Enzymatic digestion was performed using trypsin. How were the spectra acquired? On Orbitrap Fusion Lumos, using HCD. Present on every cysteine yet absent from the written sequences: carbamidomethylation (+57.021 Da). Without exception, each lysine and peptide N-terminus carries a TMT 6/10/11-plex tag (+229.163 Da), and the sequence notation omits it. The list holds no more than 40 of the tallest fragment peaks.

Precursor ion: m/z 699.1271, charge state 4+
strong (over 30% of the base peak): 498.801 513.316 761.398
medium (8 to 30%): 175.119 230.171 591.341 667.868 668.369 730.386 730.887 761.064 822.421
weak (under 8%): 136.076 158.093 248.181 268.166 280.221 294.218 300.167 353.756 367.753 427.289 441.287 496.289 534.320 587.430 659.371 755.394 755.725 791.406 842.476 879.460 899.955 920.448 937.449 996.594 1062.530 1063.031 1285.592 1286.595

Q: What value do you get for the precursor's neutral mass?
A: 2792.479 Da, calculated as (m/z − 1.00728) × 4.

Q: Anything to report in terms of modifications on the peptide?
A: No modification to report.

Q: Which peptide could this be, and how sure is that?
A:
1) KFFDANYDGKEYDPVAAR | very high

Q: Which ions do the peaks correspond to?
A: y1 at 175.12, y5 at 513.32, y7 at 791.41, y8 at 920.45, y10++ at 667.87, b1 at 587.43, b1++ at 294.22, b2++ at 367.75, b3++ at 441.29, b4 at 996.59, b4++ at 498.80, b5++ at 534.32, b6++ at 591.34, b8++ at 730.39, b11+++ at 668.37, b13+++ at 761.06, y1-NH3 at 158.09, y3-NH3 at 300.17, y5-NH3 at 496.29, internal PVA at 268.17, imm(Y) at 136.08, intact tag at 230.17, b8++ M+1 at 730.89

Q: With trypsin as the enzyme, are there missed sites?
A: It contains 2, located after K1 and K10.

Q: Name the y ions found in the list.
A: y1, y5, y7, y8 and y10.